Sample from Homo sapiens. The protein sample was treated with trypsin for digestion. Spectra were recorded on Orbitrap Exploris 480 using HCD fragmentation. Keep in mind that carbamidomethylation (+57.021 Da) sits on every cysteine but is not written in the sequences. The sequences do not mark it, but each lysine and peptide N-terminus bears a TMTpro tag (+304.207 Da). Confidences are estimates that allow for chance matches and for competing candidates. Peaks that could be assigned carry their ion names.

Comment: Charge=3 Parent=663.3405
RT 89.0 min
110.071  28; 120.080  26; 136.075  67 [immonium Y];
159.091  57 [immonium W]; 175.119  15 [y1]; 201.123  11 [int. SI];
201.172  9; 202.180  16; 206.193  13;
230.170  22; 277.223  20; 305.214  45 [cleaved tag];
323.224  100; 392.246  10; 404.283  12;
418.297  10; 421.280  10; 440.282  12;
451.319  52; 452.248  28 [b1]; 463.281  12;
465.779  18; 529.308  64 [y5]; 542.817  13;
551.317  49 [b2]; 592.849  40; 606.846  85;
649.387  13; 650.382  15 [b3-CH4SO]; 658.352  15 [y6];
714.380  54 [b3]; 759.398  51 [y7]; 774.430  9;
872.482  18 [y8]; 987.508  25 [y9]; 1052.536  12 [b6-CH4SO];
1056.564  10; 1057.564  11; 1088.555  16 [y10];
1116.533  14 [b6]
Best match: M[+15.9949]VYWTDITEPSIGR, probability 99%
PTMs: oxidation on M1 | Elemental formula: C83[13C]7H139N19[15N]2O27S | Mass error: -2.5 ppm | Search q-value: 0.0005 | Taxon: Homo sapiens